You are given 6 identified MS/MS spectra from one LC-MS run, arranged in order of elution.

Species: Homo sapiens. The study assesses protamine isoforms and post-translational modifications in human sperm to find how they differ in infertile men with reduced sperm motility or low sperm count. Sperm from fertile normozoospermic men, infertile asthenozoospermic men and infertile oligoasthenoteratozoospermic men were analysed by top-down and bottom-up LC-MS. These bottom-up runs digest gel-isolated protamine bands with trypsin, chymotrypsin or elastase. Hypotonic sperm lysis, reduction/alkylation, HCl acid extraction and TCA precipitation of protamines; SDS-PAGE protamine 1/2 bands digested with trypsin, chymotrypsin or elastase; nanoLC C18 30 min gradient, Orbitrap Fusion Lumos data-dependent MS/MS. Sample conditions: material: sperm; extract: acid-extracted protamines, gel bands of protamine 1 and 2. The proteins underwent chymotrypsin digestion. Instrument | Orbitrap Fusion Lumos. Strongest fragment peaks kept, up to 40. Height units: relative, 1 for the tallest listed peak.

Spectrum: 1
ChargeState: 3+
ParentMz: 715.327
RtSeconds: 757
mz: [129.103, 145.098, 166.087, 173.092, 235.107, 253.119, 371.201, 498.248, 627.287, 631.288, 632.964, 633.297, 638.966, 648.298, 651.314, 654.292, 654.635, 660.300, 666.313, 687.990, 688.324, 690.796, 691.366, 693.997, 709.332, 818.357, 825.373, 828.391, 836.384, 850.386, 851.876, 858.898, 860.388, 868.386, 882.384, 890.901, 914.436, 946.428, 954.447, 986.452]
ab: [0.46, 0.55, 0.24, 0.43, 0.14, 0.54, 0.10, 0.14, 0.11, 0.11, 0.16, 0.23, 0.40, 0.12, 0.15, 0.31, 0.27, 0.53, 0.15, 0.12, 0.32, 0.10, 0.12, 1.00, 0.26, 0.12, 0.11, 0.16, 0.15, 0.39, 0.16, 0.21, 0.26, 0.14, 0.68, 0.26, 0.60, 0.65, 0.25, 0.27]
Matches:
- TAAEM[Oxidation]RGTGEESREGGQKSF: 90%
Elemental formula: C85H138N28O35S
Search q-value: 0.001
Species: Homo sapiens
Peak assignments:
166.087	y(1) +F
253.119	y(2) +S
498.248	y(9)++
627.287	y(11)++ +EE
986.452	y(18)++
173.092	b(2) +TA
818.357	b(16)++
882.384	b(17)++ +Q
946.428	b(18)++ +K
235.107	y(2)-H2O
954.447	y(18)-CH4SO++
145.098	a(2)
693.997	p-CH4SO+++
709.332	p-H2O+++
371.201	int(GGQK)

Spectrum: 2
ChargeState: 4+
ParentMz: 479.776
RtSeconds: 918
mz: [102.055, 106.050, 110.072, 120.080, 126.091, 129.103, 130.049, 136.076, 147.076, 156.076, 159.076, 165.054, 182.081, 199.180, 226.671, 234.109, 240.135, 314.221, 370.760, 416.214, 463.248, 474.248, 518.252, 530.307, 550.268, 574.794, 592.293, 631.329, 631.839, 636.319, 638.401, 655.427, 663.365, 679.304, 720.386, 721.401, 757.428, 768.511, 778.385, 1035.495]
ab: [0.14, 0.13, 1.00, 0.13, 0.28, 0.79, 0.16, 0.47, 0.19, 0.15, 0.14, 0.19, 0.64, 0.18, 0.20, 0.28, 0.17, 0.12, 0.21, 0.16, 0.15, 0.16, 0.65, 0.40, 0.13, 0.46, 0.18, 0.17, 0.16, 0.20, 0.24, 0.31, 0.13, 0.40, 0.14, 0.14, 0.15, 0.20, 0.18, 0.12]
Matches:
- KRLVSALIGEEKETKSQ: 99%
Elemental formula: C82H146N24O28
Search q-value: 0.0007
Species: Homo sapiens
Specificity: one end was not made by the enzyme
Peak assignments:
147.076	y(1) +Q
234.109	y(2) +S
463.248	y(4) +TK
592.293	y(5) +E
720.386	y(6) +K
1035.495	y(9) +GEE
518.252	y(9)++
574.794	y(10)++ +I
631.329	y(11)++ +L
655.427	b(6)
768.511	b(7) +L
130.049	y(1)-NH3
416.214	y(7)-H2O++
638.401	b(6)-NH3
102.055	immonium E

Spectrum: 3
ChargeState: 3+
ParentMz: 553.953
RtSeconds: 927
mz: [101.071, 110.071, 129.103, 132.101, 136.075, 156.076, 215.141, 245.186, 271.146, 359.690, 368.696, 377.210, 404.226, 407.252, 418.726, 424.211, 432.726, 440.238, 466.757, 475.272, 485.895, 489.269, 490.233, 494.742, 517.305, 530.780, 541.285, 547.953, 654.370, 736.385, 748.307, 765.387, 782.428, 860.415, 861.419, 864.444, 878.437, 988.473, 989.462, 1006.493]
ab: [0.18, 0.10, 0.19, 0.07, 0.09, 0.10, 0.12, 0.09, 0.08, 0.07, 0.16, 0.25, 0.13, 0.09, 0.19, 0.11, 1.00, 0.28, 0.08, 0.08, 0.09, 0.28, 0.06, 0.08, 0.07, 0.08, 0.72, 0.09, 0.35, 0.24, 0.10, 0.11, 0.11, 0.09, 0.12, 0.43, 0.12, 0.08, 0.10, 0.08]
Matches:
- QSKYEELQITAGRH: 90%
Elemental formula: C71H114N22O24
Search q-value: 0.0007
Species: Homo sapiens
Specificity: one end was not made by the enzyme
Peak assignments:
156.076	y(1) +H
440.238	y(4) +AGR
541.285	y(5) +T
271.146	y(5)++
654.370	y(6) +I
782.428	y(7) +Q
878.437	b(7)
1006.493	b(8) +Q
490.233	b(4)-NH3
748.307	b(6)-NH3
860.415	b(7)-H2O
988.473	b(8)-H2O
989.462	b(8)-NH3
494.742	b(8)-H2O++
101.071	a(1)
547.953	p-H2O+++
215.141	int(IT)
110.071	immonium H
136.075	immonium Y

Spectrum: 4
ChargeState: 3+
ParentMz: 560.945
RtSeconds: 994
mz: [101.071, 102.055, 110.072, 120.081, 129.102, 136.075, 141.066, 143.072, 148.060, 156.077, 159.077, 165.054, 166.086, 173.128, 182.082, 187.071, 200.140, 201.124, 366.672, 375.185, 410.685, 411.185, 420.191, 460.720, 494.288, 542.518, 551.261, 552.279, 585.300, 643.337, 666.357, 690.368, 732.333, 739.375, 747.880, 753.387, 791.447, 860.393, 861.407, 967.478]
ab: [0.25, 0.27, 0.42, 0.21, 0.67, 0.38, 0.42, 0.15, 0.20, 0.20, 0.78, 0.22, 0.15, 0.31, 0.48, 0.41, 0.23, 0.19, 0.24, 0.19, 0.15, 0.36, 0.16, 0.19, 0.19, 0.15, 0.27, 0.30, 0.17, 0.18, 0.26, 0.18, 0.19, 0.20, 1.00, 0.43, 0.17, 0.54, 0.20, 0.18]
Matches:
- GEN[Deamidated]GVQKDVSQRSIY: 90%
Elemental formula: C70H113N21O27
Species: Homo sapiens
Peak assignments:
182.082	y(1) +Y
666.357	y(5)
753.387	y(6) +S
967.478	y(8) +DV
690.368	y(12)++
747.880	y(13)++ +N[Deamidated]
187.071	b(2) +GE
739.375	y(13)-NH3++
159.077	a(2)
101.071	immonium Q
102.055	immonium E
136.075	immonium Y

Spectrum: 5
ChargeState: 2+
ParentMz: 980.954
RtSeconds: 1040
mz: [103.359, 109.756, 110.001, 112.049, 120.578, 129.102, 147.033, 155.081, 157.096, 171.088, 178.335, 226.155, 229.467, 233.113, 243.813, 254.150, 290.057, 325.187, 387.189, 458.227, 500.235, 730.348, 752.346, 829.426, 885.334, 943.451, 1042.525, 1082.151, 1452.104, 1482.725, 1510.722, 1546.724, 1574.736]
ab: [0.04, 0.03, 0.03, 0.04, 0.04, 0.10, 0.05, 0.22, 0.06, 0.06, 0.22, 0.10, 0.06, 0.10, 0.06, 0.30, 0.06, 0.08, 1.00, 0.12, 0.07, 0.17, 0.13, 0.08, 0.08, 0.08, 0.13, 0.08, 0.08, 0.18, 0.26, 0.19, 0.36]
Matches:
- RNVSTGDVNVEM[Oxidation]NAAPGVD: 90%
Elemental formula: C78H129N25O32S
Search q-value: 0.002
Species: Homo sapiens
Specificity: one end was not made by the enzyme
Peak assignments:
233.113	y(2) +VD
387.189	y(4) +PG
458.227	y(5) +A
730.348	b(7)
829.426	b(8) +V
943.451	b(9) +N
1042.525	b(10) +V
752.346	b(14)++
1574.736	b(15) +A
1510.722	b(15)-CH4SO
1546.724	a(15)
129.102	int(GV-CO)
155.081	int(PG)
157.096	int(GV)
254.150	int(PGV)
325.187	int(APGV)

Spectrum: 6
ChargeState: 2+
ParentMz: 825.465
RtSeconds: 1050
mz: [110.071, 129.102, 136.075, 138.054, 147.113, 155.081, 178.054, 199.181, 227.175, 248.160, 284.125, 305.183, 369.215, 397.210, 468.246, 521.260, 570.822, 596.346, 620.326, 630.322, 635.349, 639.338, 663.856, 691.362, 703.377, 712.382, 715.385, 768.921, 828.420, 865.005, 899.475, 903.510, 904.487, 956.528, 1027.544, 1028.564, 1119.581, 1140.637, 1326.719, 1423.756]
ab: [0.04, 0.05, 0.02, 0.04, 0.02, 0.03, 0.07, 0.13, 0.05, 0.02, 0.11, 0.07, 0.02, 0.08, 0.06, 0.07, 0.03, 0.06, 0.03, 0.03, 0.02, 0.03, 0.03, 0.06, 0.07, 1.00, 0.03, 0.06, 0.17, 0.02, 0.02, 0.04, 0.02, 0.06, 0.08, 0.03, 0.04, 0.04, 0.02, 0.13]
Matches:
- LLPGELAKHAVSEGTK: 99%
Elemental formula: C73H124N20O23
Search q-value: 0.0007
Specificity: one end was not made by the enzyme
Peak assignments:
147.113	y(1) +K
248.160	y(2) +T
305.183	y(3) +G
521.260	y(5) +SE
620.326	y(6) +V
691.362	y(7) +A
828.420	y(8) +H
956.528	y(9) +K
1027.544	y(10) +A
1140.637	y(11) +L
570.822	y(11)++
635.349	y(12)++ +E
1326.719	y(13) +G
663.856	y(13)++
1423.756	y(14) +P
712.382	y(14)++
768.921	y(15)++ +L
227.175	b(2) +LL
129.102	y(1)-H2O
703.377	y(14)-H2O++
199.181	a(2)
155.081	int(PG)
284.125	int(PGE)
397.210	int(LPGE)
468.246	int(PGELA)
110.071	immonium H